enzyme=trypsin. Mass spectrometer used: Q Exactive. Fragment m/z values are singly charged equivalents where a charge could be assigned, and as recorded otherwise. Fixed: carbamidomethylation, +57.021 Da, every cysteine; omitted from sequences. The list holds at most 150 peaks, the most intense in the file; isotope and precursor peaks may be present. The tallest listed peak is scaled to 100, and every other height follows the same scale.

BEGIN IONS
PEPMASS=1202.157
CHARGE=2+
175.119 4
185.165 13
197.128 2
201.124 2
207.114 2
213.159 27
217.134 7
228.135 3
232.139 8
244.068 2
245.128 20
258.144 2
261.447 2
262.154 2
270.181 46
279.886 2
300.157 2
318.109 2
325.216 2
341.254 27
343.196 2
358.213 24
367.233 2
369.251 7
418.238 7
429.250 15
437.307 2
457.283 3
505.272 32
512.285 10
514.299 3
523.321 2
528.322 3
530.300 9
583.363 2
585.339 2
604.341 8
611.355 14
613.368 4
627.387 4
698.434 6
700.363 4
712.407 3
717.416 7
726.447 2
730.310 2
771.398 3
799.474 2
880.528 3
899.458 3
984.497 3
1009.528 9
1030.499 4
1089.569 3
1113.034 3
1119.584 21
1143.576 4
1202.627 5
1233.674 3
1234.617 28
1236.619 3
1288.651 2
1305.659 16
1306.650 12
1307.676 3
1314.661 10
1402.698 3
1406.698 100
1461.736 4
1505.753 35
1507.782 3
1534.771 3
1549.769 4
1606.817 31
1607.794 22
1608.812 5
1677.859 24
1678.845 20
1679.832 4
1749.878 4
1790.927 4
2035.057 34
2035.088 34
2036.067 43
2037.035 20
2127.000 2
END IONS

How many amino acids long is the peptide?
Peptide length = 23 residues.

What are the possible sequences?
1. VLGVPFLATVTADECILVSSVGR | good

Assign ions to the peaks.
mz,ion
1406.698,y13
270.181,b3
2036.067,y19 M+1
1505.753,y14
2035.057,y19
505.272,y5
1606.817,y15
1234.617,y11
341.254,a4
213.159,b2
1677.859,y16
358.213,int PFL
1119.584,y10
245.128,int PF
1305.659,y12
429.250,int PFLA
185.165,a2
1009.528,y19-NH3^2
530.300,int PFLAT
232.139,y2
604.341,y6
717.416,y7
217.134,int PF-CO
369.251,b4
418.238,y4
175.119,y1
613.368,b6
1790.927,y17
457.283,int VPFL
880.528,b9-H2O
201.124,int TV
726.447,b7
367.233,int LGVP
197.128,int VP

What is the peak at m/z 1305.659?
The peak at m/z 1305.659 belongs to y12, i.e. the last 12 residues (ADECILVSSVGR), charge 1+.

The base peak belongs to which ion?
The peak at m/z 1406.698 is the ion y13, which here means the last 13 residues (TADECILVSSVGR), charge 1+.